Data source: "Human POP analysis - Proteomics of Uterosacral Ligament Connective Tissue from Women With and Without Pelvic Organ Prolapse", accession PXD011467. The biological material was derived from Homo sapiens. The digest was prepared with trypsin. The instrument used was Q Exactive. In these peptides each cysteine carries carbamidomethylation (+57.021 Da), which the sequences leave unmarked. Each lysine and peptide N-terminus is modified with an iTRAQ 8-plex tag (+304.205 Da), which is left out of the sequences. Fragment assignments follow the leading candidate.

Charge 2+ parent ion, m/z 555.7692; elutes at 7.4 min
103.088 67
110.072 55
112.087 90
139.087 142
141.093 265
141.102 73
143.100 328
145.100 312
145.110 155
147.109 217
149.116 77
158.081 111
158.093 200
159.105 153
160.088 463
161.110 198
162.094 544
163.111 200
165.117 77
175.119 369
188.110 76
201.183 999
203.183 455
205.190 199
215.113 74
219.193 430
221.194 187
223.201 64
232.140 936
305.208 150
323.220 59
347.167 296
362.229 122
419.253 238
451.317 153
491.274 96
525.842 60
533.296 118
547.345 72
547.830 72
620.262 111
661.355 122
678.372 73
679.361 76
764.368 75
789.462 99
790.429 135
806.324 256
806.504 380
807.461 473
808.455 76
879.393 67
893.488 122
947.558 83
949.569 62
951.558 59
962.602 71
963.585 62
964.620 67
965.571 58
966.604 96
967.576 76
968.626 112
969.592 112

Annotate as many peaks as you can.
232.14 y2; 175.12 y1; 347.17 y3; 158.09 y1-NH3; 362.23 b1; 620.26 y6; 491.27 b2; 112.09 imm(R-NH3); 764.37 b5; 215.11 y2-NH3; 879.39 b6

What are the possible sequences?
GETGDDGR
How sure: secure
Not ruled out: none found